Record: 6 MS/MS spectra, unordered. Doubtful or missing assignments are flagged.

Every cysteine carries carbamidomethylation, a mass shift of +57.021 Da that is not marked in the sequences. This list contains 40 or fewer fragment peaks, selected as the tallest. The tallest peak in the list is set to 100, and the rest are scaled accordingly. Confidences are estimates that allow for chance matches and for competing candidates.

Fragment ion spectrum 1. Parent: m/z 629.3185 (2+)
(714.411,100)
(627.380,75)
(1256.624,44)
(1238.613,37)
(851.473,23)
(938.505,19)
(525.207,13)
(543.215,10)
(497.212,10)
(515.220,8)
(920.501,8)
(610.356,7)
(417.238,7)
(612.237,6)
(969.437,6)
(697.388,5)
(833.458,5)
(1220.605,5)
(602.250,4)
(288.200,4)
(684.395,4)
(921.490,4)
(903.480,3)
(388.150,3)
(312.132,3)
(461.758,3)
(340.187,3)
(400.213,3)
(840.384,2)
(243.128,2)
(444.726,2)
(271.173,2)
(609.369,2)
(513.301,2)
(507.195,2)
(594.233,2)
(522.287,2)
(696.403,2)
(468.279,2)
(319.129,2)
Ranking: none found

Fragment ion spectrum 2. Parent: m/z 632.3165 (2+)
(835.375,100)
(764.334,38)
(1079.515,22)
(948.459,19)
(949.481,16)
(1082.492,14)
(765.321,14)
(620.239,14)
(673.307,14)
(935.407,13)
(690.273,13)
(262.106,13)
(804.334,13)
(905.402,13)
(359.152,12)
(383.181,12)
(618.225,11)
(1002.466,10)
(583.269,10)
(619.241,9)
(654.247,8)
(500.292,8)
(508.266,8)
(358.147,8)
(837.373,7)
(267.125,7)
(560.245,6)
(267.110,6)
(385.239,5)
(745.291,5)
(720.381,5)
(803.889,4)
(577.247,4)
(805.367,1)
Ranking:
#1 ALMLAMGYHEK 75%
Peak labels:
int. HE 267.11
int. GYH 358.15
b5+ 500.29
y6+ 764.33
y7+ 835.38
y8+ 948.46
y9+ 1079.52

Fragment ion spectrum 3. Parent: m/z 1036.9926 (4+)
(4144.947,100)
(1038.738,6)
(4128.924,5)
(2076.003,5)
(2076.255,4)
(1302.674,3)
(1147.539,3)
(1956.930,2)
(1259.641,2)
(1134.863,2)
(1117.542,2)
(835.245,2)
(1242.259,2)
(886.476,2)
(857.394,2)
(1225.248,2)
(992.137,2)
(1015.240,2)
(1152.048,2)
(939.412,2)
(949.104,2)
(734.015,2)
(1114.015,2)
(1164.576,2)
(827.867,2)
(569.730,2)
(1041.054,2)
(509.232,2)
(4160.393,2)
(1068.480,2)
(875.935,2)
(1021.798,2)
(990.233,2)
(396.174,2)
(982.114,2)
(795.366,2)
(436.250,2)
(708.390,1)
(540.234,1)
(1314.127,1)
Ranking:
#1 STVHDQEHIMEHLEGVIDQPEAEMSPQELQLHYFK 60%
Peak labels:
b5+ 540.23
y19++ 1152.05
y10+ 1302.67
prec+ 4144.95

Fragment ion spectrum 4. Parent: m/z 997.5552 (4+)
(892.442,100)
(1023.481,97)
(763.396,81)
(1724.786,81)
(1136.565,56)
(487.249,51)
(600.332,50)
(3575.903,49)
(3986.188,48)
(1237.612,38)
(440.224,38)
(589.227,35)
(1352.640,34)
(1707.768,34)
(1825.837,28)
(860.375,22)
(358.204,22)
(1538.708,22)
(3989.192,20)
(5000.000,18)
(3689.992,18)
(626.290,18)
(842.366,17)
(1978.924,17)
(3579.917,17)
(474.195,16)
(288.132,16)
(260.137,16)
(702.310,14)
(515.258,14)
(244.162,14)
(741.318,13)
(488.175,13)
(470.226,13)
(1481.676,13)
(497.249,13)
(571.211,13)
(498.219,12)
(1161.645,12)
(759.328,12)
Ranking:
#1 KAVLPAVCFNRPFLIVIYHTSAQSILFMAKVNNPK 30%
Peak labels:
y2+ 244.16
y3+ 358.20
y10+ 1161.65
y31+ 3575.90

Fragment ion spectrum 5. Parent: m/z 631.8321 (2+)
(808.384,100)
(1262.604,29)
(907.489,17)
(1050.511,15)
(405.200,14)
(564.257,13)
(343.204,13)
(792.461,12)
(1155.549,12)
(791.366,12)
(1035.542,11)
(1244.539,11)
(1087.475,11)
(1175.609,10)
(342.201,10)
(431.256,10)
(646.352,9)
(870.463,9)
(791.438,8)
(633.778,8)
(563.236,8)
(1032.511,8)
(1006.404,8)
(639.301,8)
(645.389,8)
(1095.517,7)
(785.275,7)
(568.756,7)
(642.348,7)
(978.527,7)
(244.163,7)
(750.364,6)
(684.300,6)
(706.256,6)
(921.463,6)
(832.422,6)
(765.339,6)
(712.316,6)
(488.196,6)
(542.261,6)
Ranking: no peptide assigned

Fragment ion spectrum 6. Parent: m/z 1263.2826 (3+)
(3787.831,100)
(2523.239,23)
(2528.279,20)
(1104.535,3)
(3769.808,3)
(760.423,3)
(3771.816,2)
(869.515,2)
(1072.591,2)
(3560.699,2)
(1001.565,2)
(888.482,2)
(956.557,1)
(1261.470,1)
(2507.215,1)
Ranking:
#1 NLQLDYADLYLIHYPVQMKPGEDLFPEDEHGK 60%
Peak labels:
y30+ 3560.70
prec+ 3787.83

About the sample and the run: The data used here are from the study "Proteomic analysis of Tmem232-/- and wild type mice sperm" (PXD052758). In terms of species, the sample is from Mus musculus. The peptides result from digestion with trypsin. MS used: timsTOF Pro. Multiply charged fragments may be listed at their singly charged m/z, since the data were charge-deconvoluted.